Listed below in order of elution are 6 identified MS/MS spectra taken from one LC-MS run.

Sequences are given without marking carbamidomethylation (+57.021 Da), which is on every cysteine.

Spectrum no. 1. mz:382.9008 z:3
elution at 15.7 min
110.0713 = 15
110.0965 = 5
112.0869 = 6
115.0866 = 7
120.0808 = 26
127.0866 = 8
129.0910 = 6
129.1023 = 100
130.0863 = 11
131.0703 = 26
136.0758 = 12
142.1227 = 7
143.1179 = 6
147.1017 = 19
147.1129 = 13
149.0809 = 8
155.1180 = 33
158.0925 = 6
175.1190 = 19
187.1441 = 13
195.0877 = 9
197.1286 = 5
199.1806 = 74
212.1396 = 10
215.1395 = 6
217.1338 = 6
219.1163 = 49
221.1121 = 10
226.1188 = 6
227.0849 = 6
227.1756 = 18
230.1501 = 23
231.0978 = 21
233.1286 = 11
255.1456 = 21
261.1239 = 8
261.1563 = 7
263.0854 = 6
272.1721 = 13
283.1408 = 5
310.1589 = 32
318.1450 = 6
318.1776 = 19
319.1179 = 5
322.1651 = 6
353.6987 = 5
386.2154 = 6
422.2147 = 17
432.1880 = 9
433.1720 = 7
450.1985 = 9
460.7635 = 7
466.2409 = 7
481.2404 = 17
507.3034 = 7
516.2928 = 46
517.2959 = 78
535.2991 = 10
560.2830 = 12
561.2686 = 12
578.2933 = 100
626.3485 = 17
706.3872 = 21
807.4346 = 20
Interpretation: LLLTKPYGNK [secure, 99%]
Formula: C54H91N13O14
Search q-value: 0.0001
Residues whose order the peaks leave open: none
Peak annotations:
110.0713 = 15 [?]
110.0965 = 5 [?]
112.0869 = 6 [?]
115.0866 = 7 [?]
120.0808 = 26 [?]
127.0866 = 8 [?]
129.0910 = 6 [?]
129.1023 = 100 [y(1)-H2O]
130.0863 = 11 [y(1)-NH3]
131.0703 = 26 [?]
136.0758 = 12 [Y immonium]
142.1227 = 7 [?]
143.1179 = 6 [?]
147.1017 = 19 [?]
147.1129 = 13 [y(1)]
149.0809 = 8 [?]
155.1180 = 33 [?]
158.0925 = 6 [?]
175.1190 = 19 [?]
187.1441 = 13 [?]
195.0877 = 9 [?]
197.1286 = 5 [?]
199.1806 = 74 [a(2)]
212.1396 = 10 [?]
215.1395 = 6 [?]
217.1338 = 6 [?]
219.1163 = 49 [?]
221.1121 = 10 [?]
226.1188 = 6 [?]
227.0849 = 6 [?]
227.1756 = 18 [b(2)]
230.1501 = 23 [?]
231.0978 = 21 [?]
233.1286 = 11 [?]
255.1456 = 21 [?]
261.1239 = 8 [?]
261.1563 = 7 [y(2)]
263.0854 = 6 [?]
272.1721 = 13 [?]
283.1408 = 5 [?]
310.1589 = 32 [?]
318.1450 = 6 [internal PYG]
318.1776 = 19 [y(3)]
319.1179 = 5 [?]
322.1651 = 6 [?]
353.6987 = 5 [y(6)++]
386.2154 = 6 [?]
422.2147 = 17 [?]
432.1880 = 9 [internal PYGN]
433.1720 = 7 [?]
450.1985 = 9 [?]
460.7635 = 7 [y(8)++]
466.2409 = 7 [?]
481.2404 = 17 [y(4)]
507.3034 = 7 [?]
516.2928 = 46 [?]
517.2959 = 78 [?]
535.2991 = 10 [?]
560.2830 = 12 [?]
561.2686 = 12 [y(5)-NH3]
578.2933 = 100 [y(5)]
626.3485 = 17 [?]
706.3872 = 21 [y(6)]
807.4346 = 20 [y(7)]

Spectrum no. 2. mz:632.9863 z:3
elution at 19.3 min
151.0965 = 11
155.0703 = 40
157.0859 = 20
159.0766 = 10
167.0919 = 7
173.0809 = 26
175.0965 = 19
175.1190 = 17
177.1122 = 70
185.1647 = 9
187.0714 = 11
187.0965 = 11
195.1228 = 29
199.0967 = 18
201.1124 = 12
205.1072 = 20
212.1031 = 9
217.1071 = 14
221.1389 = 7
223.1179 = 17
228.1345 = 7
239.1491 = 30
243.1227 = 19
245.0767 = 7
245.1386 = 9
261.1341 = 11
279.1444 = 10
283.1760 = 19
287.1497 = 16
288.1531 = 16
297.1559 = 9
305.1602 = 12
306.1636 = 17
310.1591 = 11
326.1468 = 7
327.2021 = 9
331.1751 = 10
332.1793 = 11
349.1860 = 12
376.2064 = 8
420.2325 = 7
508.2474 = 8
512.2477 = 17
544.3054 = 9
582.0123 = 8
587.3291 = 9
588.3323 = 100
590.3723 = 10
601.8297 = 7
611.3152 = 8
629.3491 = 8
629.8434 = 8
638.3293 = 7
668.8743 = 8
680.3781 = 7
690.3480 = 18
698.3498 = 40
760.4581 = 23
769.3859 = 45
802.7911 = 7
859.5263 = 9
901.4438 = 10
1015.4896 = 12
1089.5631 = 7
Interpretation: KPFSTEPNNLASVSSYR [secure, 99%]
Formula: C83H129N23O28
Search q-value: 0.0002
Residues whose order the peaks leave open: K1-E6, P7-N8, S14-Y16
Peak annotations:
151.0965 = 11 [?]
155.0703 = 40 [?]
157.0859 = 20 [?]
159.0766 = 10 [?]
167.0919 = 7 [?]
173.0809 = 26 [?]
175.0965 = 19 [?]
175.1190 = 17 [y(1)]
177.1122 = 70 [?]
185.1647 = 9 [?]
187.0714 = 11 [?]
187.0965 = 11 [?]
195.1228 = 29 [?]
199.0967 = 18 [?]
201.1124 = 12 [?]
205.1072 = 20 [?]
212.1031 = 9 [?]
217.1071 = 14 [?]
221.1389 = 7 [?]
223.1179 = 17 [?]
228.1345 = 7 [?]
239.1491 = 30 [?]
243.1227 = 19 [?]
245.0767 = 7 [?]
245.1386 = 9 [?]
261.1341 = 11 [?]
279.1444 = 10 [?]
283.1760 = 19 [?]
287.1497 = 16 [?]
288.1531 = 16 [?]
297.1559 = 9 [y(5)-H2O++]
305.1602 = 12 [?]
306.1636 = 17 [y(5)++]
310.1591 = 11 [?]
326.1468 = 7 [?]
327.2021 = 9 [?]
331.1751 = 10 [?]
332.1793 = 11 [?]
349.1860 = 12 [?]
376.2064 = 8 [?]
420.2325 = 7 [?]
508.2474 = 8 [b(9)++]
512.2477 = 17 [y(4)]
544.3054 = 9 [?]
582.0123 = 8 [?]
587.3291 = 9 [?]
588.3323 = 100 [?]
590.3723 = 10 [?]
601.8297 = 7 [?]
611.3152 = 8 [y(5)]
629.3491 = 8 [?]
629.8434 = 8 [?]
638.3293 = 7 [?]
668.8743 = 8 [?]
680.3781 = 7 [?]
690.3480 = 18 [b(6)]
698.3498 = 40 [y(6)]
760.4581 = 23 [?]
769.3859 = 45 [y(7)]
802.7911 = 7 [?]
859.5263 = 9 [?]
901.4438 = 10 [b(8)]
1015.4896 = 12 [b(9)]
1089.5631 = 7 [?]

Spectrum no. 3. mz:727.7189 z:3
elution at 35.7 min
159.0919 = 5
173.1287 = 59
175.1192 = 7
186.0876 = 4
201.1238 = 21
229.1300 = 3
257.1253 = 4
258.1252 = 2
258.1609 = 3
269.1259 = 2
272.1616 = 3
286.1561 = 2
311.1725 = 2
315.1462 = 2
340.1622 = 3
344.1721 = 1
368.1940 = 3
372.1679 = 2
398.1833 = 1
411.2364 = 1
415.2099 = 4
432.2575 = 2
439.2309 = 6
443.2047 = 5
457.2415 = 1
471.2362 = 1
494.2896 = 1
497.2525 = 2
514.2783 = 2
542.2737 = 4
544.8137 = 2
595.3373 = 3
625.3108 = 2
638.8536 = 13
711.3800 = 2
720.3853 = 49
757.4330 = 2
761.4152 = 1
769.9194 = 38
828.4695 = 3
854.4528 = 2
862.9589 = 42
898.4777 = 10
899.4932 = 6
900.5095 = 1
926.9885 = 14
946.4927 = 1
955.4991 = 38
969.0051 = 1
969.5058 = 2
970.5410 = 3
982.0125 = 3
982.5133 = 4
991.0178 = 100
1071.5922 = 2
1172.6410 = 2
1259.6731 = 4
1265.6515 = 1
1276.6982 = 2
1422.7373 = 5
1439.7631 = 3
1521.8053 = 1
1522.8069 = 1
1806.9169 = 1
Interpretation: TVAGGAWVYSTTAAASVRSAVR [secure, 99%]
Formula: C95H153N29O30
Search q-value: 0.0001
Residues whose order the peaks leave open: T1-V2, A13-R18, S19-V21
Peak annotations:
159.0919 = 5 [W immonium]
173.1287 = 59 [a(2)]
175.1192 = 7 [y(1)]
186.0876 = 4 [internal AGG]
201.1238 = 21 [b(2)]
229.1300 = 3 [?]
257.1253 = 4 [internal AGGA]
258.1252 = 2 [internal AW]
258.1609 = 3 [internal WV-CO]
269.1259 = 2 [?]
272.1616 = 3 [b(3)]
286.1561 = 2 [internal WV]
311.1725 = 2 [b(4)-H2O]
315.1462 = 2 [internal GAW]
340.1622 = 3 [?]
344.1721 = 1 [?]
368.1940 = 3 [b(5)-H2O]
372.1679 = 2 [internal GGAW]
398.1833 = 1 [?]
411.2364 = 1 [?]
415.2099 = 4 [?]
432.2575 = 2 [y(4)]
439.2309 = 6 [b(6)-H2O]
443.2047 = 5 [?]
457.2415 = 1 [b(6)]
471.2362 = 1 [?]
494.2896 = 1 [y(10)++]
497.2525 = 2 [?]
514.2783 = 2 [?]
542.2737 = 4 [?]
544.8137 = 2 [y(11)++]
595.3373 = 3 [y(12)++]
625.3108 = 2 [b(7)-H2O]
638.8536 = 13 [y(13)++]
711.3800 = 2 [y(14)-H2O++]
720.3853 = 49 [y(14)++]
757.4330 = 2 [y(7)-NH3]
761.4152 = 1 [?]
769.9194 = 38 [y(15)++]
828.4695 = 3 [y(8)-NH3]
854.4528 = 2 [y(16)-NH3++]
862.9589 = 42 [y(16)++]
898.4777 = 10 [y(17)++]
899.4932 = 6 [?]
900.5095 = 1 [?]
926.9885 = 14 [y(18)++]
946.4927 = 1 [y(19)-H2O++]
955.4991 = 38 [y(19)++]
969.0051 = 1 [?]
969.5058 = 2 [?]
970.5410 = 3 [y(10)-NH3]
982.0125 = 3 [y(20)-H2O++]
982.5133 = 4 [y(20)-NH3++]
991.0178 = 100 [y(20)++]
1071.5922 = 2 [y(11)-NH3]
1172.6410 = 2 [y(12)-NH3]
1259.6731 = 4 [y(13)-NH3]
1265.6515 = 1 [?]
1276.6982 = 2 [y(13)]
1422.7373 = 5 [y(14)-NH3]
1439.7631 = 3 [y(14)]
1521.8053 = 1 [y(15)-NH3]
1522.8069 = 1 [y(15)-NH3 isotope]
1806.9169 = 1 [?]

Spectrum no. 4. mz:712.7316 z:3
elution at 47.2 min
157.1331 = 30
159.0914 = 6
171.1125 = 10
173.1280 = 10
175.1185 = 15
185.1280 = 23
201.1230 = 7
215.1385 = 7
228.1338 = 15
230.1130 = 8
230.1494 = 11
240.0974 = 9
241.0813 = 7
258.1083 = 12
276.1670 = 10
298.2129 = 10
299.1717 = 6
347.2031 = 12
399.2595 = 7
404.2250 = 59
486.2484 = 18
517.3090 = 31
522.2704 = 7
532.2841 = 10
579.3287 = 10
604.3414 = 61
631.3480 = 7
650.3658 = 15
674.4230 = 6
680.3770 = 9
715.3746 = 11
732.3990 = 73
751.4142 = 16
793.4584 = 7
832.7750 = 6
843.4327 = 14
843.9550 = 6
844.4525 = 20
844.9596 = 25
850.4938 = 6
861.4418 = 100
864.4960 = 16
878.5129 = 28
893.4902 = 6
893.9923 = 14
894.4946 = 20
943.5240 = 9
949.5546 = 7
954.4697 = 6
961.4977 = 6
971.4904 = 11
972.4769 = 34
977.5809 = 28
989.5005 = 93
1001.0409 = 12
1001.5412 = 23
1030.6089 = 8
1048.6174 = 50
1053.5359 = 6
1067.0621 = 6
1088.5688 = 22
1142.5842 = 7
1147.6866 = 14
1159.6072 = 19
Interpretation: ALLTKFGFVAVQEQSLGATR [secure, 99%]
Formula: C97H158N26O28
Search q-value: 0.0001
Residues whose order the peaks leave open: A1-L2, K5-F6, G7-F8
Peak annotations:
157.1331 = 30 [a(2)]
159.0914 = 6 [?]
171.1125 = 10 [internal VA]
173.1280 = 10 [internal SL-CO]
175.1185 = 15 [y(1)]
185.1280 = 23 [b(2)]
201.1230 = 7 [internal SL]
215.1385 = 7 [internal LT]
228.1338 = 15 [internal VQ]
230.1130 = 8 [internal GAT]
230.1494 = 11 [internal TK]
240.0974 = 9 [internal QE-H2O]
241.0813 = 7 [?]
258.1083 = 12 [internal QE]
276.1670 = 10 [y(2)]
298.2129 = 10 [b(3)]
299.1717 = 6 [internal AVQ]
347.2031 = 12 [y(3)]
399.2595 = 7 [b(4)]
404.2250 = 59 [y(4)]
486.2484 = 18 [y(9)-H2O++]
517.3090 = 31 [y(5)]
522.2704 = 7 [?]
532.2841 = 10 [?]
579.3287 = 10 [?]
604.3414 = 61 [y(6)]
631.3480 = 7 [?]
650.3658 = 15 [?]
674.4230 = 6 [b(6)]
680.3770 = 9 [?]
715.3746 = 11 [y(7)-NH3]
732.3990 = 73 [y(7)]
751.4142 = 16 [?]
793.4584 = 7 [?]
832.7750 = 6 [?]
843.4327 = 14 [y(8)-H2O]
843.9550 = 6 [?]
844.4525 = 20 [?]
844.9596 = 25 [?]
850.4938 = 6 [?]
861.4418 = 100 [y(8)]
864.4960 = 16 [?]
878.5129 = 28 [b(8)]
893.4902 = 6 [?]
893.9923 = 14 [?]
894.4946 = 20 [?]
943.5240 = 9 [?]
949.5546 = 7 [?]
954.4697 = 6 [?]
961.4977 = 6 [?]
971.4904 = 11 [y(9)-H2O]
972.4769 = 34 [y(9)-NH3]
977.5809 = 28 [b(9)]
989.5005 = 93 [y(9)]
1001.0409 = 12 [?]
1001.5412 = 23 [?]
1030.6089 = 8 [b(10)-H2O]
1048.6174 = 50 [b(10)]
1053.5359 = 6 [?]
1067.0621 = 6 [?]
1088.5688 = 22 [y(10)]
1142.5842 = 7 [y(11)-NH3]
1147.6866 = 14 [b(11)]
1159.6072 = 19 [y(11)]

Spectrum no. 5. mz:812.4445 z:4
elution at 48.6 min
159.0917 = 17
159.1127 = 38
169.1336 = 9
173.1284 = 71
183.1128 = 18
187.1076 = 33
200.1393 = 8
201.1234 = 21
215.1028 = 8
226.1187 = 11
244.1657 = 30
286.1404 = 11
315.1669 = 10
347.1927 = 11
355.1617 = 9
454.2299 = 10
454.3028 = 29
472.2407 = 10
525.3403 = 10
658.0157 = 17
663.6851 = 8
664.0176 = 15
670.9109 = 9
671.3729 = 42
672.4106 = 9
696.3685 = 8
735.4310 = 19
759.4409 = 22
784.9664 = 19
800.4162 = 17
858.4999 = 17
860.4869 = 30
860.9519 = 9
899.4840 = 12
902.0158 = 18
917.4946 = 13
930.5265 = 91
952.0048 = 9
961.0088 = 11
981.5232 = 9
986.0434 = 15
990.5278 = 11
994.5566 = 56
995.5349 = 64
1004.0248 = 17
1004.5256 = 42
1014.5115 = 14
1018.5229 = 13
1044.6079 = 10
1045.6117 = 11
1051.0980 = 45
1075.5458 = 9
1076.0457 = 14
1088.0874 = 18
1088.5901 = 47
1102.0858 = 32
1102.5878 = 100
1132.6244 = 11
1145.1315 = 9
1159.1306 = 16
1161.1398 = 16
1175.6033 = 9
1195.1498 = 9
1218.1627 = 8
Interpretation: GELKRGSSLFWRSQSISSPVIATSFAPLPK [probable, 90%]
Formula: C148H236N40O42
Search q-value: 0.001
Residues whose order the peaks leave open: G1-S18, P19-V20, I21-A22, P27-L28, P29-K30
Peak annotations:
159.0917 = 17 [W immonium]
159.1127 = 38 [?]
169.1336 = 9 [?]
173.1284 = 71 [?]
183.1128 = 18 [?]
187.1076 = 33 [?]
200.1393 = 8 [?]
201.1234 = 21 [?]
215.1028 = 8 [?]
226.1187 = 11 [?]
244.1657 = 30 [y(2)]
286.1404 = 11 [?]
315.1669 = 10 [?]
347.1927 = 11 [?]
355.1617 = 9 [?]
454.2299 = 10 [?]
454.3028 = 29 [y(4)]
472.2407 = 10 [?]
525.3403 = 10 [y(5)]
658.0157 = 17 [?]
663.6851 = 8 [?]
664.0176 = 15 [?]
670.9109 = 9 [?]
671.3729 = 42 [?]
672.4106 = 9 [y(6)]
696.3685 = 8 [?]
735.4310 = 19 [?]
759.4409 = 22 [y(7)]
784.9664 = 19 [?]
800.4162 = 17 [?]
858.4999 = 17 [?]
860.4869 = 30 [y(8)]
860.9519 = 9 [?]
899.4840 = 12 [?]
902.0158 = 18 [?]
917.4946 = 13 [?]
930.5265 = 91 [?]
952.0048 = 9 [?]
961.0088 = 11 [?]
981.5232 = 9 [?]
986.0434 = 15 [?]
990.5278 = 11 [?]
994.5566 = 56 [?]
995.5349 = 64 [?]
1004.0248 = 17 [b(18)++]
1004.5256 = 42 [?]
1014.5115 = 14 [?]
1018.5229 = 13 [?]
1044.6079 = 10 [y(10)]
1045.6117 = 11 [y(10) isotope]
1051.0980 = 45 [?]
1075.5458 = 9 [?]
1076.0457 = 14 [?]
1088.0874 = 18 [?]
1088.5901 = 47 [?]
1102.0858 = 32 [b(20)++]
1102.5878 = 100 [?]
1132.6244 = 11 [?]
1145.1315 = 9 [?]
1159.1306 = 16 [?]
1161.1398 = 16 [?]
1175.6033 = 9 [?]
1195.1498 = 9 [?]
1218.1627 = 8 [?]

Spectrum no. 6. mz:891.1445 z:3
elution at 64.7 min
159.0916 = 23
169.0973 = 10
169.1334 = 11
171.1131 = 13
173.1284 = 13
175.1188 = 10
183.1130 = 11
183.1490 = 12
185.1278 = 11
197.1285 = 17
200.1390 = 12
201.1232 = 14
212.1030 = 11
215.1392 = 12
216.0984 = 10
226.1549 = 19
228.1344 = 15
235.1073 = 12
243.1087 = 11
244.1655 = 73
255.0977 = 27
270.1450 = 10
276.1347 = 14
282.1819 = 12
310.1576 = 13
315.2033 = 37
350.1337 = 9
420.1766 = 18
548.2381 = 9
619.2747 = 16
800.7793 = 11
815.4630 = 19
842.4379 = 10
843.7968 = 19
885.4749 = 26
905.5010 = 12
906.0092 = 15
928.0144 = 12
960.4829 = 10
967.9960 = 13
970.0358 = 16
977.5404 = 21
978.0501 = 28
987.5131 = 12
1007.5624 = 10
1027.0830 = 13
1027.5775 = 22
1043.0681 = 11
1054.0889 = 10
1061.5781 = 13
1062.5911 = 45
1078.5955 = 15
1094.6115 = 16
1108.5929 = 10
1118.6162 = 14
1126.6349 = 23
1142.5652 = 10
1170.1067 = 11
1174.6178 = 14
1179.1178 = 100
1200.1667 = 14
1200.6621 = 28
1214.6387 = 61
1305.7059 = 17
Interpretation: [+42.0106]-TEFQAVVFAAGRGTRLPEVLGDAPK [probable, 90%]
Formula: C120H191N33O36
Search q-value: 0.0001
Residues whose order the peaks leave open: T1-E2, F8-D22, P24-K25
Peak annotations:
159.0916 = 23 [?]
169.0973 = 10 [internal AP]
169.1334 = 11 [?]
171.1131 = 13 [internal AV]
173.1284 = 13 [?]
175.1188 = 10 [?]
183.1130 = 11 [?]
183.1490 = 12 [?]
185.1278 = 11 [?]
197.1285 = 17 [?]
200.1390 = 12 [?]
201.1232 = 14 [?]
212.1030 = 11 [?]
215.1392 = 12 [?]
216.0984 = 10 [?]
226.1549 = 19 [y(2)-H2O]
228.1344 = 15 [?]
235.1073 = 12 [?]
243.1087 = 11 [?]
244.1655 = 73 [y(2)]
255.0977 = 27 [b(2)-H2O]
270.1450 = 10 [?]
276.1347 = 14 [internal FQ]
282.1819 = 12 [?]
310.1576 = 13 [?]
315.2033 = 37 [y(3)]
350.1337 = 9 [?]
420.1766 = 18 [b(3)]
548.2381 = 9 [b(4)]
619.2747 = 16 [b(5)]
800.7793 = 11 [?]
815.4630 = 19 [?]
842.4379 = 10 [?]
843.7968 = 19 [?]
885.4749 = 26 [p-NH3+++]
905.5010 = 12 [?]
906.0092 = 15 [?]
928.0144 = 12 [y(18)++]
960.4829 = 10 [?]
967.9960 = 13 [?]
970.0358 = 16 [?]
977.5404 = 21 [y(19)++]
978.0501 = 28 [y(19)++ isotope]
987.5131 = 12 [?]
1007.5624 = 10 [?]
1027.0830 = 13 [y(20)++]
1027.5775 = 22 [y(20)++ isotope]
1043.0681 = 11 [?]
1054.0889 = 10 [y(21)-NH3++]
1061.5781 = 13 [?]
1062.5911 = 45 [y(21)++]
1078.5955 = 15 [?]
1094.6115 = 16 [?]
1108.5929 = 10 [?]
1118.6162 = 14 [?]
1126.6349 = 23 [y(22)++]
1142.5652 = 10 [?]
1170.1067 = 11 [b(22)-H2O++]
1174.6178 = 14 [?]
1179.1178 = 100 [b(22)++]
1200.1667 = 14 [y(23)++]
1200.6621 = 28 [y(23)++ isotope]
1214.6387 = 61 [b(23)++]
1305.7059 = 17 [?]

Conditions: The sample material stems from Drosophila melanogaster. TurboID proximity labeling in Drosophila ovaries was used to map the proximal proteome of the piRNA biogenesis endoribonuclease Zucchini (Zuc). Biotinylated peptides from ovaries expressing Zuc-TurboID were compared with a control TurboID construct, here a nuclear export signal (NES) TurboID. Recorded for this sample: material: ovary; genotype: transgenic Zucchini-TurboID; treatment: bait: Zucchini-TurboID; extract: streptavidin-enriched biotinylated peptides. The sample was digested using trypsin. Instrument = Orbitrap Eclipse; fragmentation = HCD.